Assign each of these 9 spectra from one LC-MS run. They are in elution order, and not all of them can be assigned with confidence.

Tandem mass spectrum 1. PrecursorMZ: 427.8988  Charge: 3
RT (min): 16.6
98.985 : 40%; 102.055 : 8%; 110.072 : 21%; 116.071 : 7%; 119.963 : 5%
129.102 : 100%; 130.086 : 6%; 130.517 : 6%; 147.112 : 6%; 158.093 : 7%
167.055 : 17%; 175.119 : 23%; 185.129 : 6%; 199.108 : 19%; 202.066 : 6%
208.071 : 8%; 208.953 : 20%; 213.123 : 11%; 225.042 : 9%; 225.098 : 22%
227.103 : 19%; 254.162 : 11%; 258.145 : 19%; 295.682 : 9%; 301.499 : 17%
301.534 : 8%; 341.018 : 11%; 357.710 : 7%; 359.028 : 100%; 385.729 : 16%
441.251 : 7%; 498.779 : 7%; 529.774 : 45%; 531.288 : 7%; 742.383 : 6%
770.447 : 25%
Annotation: nothing assigned
Proposed peptides: unknown

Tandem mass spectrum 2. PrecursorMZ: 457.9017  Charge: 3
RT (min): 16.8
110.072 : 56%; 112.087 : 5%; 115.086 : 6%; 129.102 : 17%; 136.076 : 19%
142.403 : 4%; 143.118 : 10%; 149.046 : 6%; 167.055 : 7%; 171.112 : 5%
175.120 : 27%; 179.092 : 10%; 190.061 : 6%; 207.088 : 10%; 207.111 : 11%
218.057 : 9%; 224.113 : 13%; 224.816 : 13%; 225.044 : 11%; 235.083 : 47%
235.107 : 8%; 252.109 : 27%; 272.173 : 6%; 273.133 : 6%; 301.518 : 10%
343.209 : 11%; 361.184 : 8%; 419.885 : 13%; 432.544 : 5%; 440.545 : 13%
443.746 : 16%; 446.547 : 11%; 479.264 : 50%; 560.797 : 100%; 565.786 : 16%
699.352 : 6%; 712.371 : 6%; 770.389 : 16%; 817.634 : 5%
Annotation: 560.797: y10++ | 110.072: immonium H | 479.264: y9++ | 235.083: b2-NH3 | 175.120: y1 | 252.109: b2 | 136.076: immonium Y | 443.746: y8++ | 770.389: y7-NH3 | 419.885: y11+++ | 224.113: a2 | 207.111: int(YA-CO) | 143.118: int(AV-CO) | 361.184: y3 | 235.107: int(YA) | 699.352: y6-NH3 | 112.087: immonium R-NH3 | 171.112: int(AV)
Proposed peptides:
1) NHYAVAAQRGER	very likely, 90%
Modified residues: none | Molecular formula: C57H90N22O18 | Explained intensity: 70%

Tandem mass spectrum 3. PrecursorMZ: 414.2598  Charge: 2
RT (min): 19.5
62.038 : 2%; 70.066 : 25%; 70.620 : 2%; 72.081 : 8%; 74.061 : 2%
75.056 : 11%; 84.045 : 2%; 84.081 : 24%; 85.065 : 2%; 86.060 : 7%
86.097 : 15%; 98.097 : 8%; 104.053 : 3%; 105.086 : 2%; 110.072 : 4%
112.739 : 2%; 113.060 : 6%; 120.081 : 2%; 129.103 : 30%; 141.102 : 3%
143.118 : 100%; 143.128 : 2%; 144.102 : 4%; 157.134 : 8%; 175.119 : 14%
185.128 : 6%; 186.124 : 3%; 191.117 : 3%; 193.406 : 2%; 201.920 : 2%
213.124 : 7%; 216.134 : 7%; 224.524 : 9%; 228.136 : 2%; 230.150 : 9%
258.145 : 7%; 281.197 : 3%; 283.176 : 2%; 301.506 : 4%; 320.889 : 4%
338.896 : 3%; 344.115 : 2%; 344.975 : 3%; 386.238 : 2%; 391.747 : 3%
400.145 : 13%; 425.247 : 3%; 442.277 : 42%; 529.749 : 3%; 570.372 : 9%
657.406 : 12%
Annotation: nothing assigned
Proposed peptides: not identified

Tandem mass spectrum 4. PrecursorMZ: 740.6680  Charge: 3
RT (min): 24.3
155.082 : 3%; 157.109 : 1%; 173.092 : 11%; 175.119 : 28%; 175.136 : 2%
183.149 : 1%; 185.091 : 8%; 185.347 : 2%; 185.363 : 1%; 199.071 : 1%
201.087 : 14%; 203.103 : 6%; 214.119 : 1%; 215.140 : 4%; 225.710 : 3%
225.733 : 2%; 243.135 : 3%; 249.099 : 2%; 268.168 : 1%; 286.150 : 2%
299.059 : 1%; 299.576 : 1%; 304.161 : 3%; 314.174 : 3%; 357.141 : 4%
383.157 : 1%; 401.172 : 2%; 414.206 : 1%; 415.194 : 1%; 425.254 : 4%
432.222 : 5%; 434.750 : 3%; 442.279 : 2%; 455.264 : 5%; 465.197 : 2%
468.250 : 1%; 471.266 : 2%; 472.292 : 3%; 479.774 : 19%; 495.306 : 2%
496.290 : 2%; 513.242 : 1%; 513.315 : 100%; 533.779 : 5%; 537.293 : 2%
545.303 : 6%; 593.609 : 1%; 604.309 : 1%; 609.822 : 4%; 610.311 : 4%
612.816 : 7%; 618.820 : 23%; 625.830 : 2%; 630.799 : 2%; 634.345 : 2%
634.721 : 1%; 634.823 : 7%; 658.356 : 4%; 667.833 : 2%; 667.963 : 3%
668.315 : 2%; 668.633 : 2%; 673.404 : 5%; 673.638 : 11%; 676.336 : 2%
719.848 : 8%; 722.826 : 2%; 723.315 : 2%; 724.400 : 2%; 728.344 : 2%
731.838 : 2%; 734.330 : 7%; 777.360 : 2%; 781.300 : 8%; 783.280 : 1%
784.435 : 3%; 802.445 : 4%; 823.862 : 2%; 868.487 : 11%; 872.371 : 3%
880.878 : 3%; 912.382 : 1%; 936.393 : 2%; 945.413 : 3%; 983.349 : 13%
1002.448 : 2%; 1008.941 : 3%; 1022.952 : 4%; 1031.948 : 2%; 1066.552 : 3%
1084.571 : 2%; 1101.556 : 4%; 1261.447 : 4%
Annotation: nothing assigned
Proposed peptides: unknown

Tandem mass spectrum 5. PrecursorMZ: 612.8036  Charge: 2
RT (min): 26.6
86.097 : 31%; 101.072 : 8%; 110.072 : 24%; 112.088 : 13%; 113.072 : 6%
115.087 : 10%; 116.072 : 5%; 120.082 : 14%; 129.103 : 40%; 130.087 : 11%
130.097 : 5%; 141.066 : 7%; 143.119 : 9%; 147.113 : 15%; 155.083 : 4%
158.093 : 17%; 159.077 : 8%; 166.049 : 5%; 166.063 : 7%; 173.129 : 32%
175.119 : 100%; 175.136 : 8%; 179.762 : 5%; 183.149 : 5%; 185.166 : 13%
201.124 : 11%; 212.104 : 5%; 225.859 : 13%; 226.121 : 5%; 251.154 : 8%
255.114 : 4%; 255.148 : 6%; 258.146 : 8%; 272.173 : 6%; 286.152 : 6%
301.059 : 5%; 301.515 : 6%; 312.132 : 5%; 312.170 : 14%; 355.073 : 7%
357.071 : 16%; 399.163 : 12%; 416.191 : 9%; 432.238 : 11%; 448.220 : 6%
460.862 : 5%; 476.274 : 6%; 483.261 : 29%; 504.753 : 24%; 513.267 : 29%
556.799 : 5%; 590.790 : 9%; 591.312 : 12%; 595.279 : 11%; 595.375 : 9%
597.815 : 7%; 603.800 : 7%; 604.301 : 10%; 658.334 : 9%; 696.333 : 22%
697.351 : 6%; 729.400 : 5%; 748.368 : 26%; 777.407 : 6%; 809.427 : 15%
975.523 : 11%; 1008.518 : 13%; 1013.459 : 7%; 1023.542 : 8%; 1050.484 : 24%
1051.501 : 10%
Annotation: 175.119: y1 | 86.097: immonium L/I | 483.261: y8++ | 1050.484: b10 | 696.333: y6 | 158.093: y1-NH3 | 809.427: y7 | 120.082: immonium F | 112.088: immonium R-NH3 | 399.163: b4-NH3 | 595.279: y5 | 604.301: p-NH3++ | 416.191: b4 | 603.800: p-H2O++ | 448.220: y4
Proposed peptides:
1) SGDRITFTGDR	very likely, 95%
Modified residues: none | Molecular formula: C50H81N17O19 | Explained intensity: 36%

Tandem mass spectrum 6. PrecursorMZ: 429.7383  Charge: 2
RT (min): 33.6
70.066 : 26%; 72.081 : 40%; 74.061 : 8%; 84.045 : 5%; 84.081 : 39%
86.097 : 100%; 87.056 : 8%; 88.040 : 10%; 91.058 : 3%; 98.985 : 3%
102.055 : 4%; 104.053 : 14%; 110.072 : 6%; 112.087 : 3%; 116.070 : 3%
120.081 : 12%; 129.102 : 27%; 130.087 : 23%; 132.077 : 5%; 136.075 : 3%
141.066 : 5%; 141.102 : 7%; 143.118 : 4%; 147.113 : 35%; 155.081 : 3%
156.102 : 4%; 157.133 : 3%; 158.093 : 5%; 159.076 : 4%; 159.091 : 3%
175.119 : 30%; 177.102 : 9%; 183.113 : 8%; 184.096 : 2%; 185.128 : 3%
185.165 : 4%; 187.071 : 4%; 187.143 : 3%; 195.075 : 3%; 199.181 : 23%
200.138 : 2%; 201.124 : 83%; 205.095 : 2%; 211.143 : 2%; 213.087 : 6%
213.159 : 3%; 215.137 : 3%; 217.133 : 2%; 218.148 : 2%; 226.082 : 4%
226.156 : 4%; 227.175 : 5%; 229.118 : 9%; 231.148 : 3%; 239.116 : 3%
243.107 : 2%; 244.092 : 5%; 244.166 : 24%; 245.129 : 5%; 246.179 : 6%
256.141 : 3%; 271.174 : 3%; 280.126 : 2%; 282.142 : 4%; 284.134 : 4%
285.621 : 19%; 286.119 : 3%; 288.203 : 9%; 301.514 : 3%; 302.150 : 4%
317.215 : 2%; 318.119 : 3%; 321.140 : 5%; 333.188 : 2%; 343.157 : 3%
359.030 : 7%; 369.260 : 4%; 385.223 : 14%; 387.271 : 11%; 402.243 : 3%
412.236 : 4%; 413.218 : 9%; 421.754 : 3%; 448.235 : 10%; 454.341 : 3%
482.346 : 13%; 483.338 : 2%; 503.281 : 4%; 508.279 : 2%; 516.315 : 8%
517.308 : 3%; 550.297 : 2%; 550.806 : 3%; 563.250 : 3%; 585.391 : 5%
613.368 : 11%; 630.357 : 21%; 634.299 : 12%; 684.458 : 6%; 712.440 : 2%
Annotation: 86.097: immonium L/I | 201.124: a2 | 72.081: immonium V | 175.119: y1 | 630.357: y5 | 387.271: y3 | 88.040: a1 | 229.118: b2 | 288.203: y2 | 87.056: immonium N | 516.315: y4 | 84.045: immonium E-H2O | 158.093: y1-NH3 | 369.260: y3-H2O | 102.055: immonium E | 343.157: b3 | 271.174: y2-NH3 | 112.087: immonium R-NH3
Proposed peptides:
1) DLNEVIR	likely, 65%

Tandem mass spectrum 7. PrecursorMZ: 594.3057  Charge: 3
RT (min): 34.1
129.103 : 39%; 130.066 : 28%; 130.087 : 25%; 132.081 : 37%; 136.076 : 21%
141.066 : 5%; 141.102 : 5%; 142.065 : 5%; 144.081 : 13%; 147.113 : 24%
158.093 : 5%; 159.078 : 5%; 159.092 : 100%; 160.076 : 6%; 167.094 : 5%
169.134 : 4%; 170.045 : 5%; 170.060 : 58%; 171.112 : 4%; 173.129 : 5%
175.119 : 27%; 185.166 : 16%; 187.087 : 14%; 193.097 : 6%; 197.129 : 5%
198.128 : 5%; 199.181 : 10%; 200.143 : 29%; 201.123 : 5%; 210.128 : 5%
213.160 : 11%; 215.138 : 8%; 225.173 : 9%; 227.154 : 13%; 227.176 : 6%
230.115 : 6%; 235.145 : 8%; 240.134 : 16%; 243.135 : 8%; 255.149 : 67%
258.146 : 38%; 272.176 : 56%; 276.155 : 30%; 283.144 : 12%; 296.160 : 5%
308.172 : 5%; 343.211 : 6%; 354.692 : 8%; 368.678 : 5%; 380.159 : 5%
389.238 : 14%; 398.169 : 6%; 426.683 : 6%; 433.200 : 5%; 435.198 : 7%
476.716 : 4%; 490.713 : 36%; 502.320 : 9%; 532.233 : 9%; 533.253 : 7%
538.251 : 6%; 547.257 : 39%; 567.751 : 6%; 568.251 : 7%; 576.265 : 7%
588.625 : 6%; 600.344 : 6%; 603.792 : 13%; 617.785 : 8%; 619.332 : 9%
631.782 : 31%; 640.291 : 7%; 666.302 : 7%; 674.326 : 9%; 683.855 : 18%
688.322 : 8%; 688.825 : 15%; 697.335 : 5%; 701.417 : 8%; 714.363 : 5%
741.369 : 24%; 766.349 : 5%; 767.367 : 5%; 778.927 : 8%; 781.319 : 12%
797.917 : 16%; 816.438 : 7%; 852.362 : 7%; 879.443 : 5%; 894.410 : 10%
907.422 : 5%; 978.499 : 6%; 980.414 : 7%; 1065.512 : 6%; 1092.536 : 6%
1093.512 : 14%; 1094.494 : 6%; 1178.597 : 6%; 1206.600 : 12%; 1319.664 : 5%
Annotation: nothing assigned
Proposed peptides: no confident match

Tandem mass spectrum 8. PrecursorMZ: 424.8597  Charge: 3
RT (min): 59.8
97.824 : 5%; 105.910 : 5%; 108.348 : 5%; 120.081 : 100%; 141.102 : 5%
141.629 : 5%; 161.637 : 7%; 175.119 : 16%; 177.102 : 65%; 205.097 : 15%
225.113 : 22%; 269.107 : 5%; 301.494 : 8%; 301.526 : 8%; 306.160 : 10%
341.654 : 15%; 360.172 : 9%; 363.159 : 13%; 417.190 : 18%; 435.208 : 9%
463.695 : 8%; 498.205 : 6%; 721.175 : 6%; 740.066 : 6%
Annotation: nothing assigned
Proposed peptides: unidentified

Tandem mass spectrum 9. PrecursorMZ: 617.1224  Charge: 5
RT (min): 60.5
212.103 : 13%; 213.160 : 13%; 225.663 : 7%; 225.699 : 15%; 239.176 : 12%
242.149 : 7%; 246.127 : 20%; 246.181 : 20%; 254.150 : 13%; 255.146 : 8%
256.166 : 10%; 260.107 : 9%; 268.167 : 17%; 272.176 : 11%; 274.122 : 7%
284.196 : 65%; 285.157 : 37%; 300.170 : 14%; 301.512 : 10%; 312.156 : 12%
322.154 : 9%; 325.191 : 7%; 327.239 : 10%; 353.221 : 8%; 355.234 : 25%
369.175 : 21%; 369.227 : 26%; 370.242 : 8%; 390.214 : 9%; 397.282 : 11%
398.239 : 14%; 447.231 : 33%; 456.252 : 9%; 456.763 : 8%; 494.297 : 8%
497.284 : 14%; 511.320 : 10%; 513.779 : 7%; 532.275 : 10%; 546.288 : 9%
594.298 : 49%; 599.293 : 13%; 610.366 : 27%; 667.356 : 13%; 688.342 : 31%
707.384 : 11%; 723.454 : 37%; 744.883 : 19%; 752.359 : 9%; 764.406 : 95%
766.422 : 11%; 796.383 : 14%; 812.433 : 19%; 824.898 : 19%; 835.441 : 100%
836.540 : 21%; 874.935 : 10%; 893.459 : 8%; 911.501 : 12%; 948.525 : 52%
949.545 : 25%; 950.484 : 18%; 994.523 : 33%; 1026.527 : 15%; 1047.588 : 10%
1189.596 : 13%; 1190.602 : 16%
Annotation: nothing assigned
Proposed peptides: no confident match
Several fragments fit a peptide of similar m/z: LAVLAGIFGSQR, charge 2, m/z 616.36; its peaks: 284.196: b3 | 397.282: b4 | 447.231: y4 | 594.298: y5 | 707.384: y6 | 764.406: y7 | 835.441: y8 | 948.525: y9 | 1047.588: y10

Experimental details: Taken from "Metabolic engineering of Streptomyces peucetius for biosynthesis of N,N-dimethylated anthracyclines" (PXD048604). The sample is from Streptomyces peucetius subsp. caesius. Digest: trypsin. Acquired on Q Exactive HF with HCD.